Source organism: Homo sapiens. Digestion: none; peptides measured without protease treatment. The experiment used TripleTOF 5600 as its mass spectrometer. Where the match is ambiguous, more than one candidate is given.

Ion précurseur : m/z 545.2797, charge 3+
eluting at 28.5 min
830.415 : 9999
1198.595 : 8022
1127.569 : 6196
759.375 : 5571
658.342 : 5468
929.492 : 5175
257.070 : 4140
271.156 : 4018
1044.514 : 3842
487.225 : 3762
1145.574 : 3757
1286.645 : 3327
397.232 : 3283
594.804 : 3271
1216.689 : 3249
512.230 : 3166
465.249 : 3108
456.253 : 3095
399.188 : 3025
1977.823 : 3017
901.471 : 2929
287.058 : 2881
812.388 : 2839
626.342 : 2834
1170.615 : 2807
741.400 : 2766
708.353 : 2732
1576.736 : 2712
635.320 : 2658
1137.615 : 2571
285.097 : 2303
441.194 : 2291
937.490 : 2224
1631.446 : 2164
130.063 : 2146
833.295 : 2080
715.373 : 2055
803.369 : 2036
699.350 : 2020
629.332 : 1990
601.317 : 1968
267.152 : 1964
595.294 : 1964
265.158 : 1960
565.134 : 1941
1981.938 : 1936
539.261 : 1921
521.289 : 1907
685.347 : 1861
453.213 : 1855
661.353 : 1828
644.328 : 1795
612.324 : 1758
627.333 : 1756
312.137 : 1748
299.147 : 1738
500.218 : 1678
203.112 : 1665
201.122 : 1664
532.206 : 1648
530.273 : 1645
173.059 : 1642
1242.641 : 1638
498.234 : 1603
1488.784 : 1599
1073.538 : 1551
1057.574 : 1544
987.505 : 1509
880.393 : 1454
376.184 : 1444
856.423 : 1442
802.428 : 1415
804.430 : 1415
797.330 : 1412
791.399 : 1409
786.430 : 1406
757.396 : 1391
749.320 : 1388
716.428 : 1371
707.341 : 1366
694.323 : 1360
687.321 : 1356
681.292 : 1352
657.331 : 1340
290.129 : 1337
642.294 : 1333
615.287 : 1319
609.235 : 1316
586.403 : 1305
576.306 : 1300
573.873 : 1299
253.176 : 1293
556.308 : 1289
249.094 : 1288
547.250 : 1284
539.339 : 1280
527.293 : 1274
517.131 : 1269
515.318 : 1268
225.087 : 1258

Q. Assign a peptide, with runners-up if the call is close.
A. DLRSWTAVDTAAQIS
Posterior probability: 99%
Could also be: n/a

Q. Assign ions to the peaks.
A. y8 at 804.43, b5 at 658.34, b6 at 759.38, b7 at 830.42, b8 at 929.49, b8++ at 465.25, b9 at 1044.51, b10 at 1145.57, b12++ at 644.33, b13++ at 708.35, y7-H2O at 687.32, b10-H2O at 1127.57, b11-H2O at 1198.60, b12-H2O++ at 635.32, b13-H2O++ at 699.35, a2 at 201.12, a7 at 802.43

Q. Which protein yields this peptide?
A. HLA class I histocompatibility antigen, alpha chain E (HLA-E, P13747), residues 150 to 164.

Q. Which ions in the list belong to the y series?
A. y8.

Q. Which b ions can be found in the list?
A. b5, b6, b7, b8, b9, b10, b12 and b13.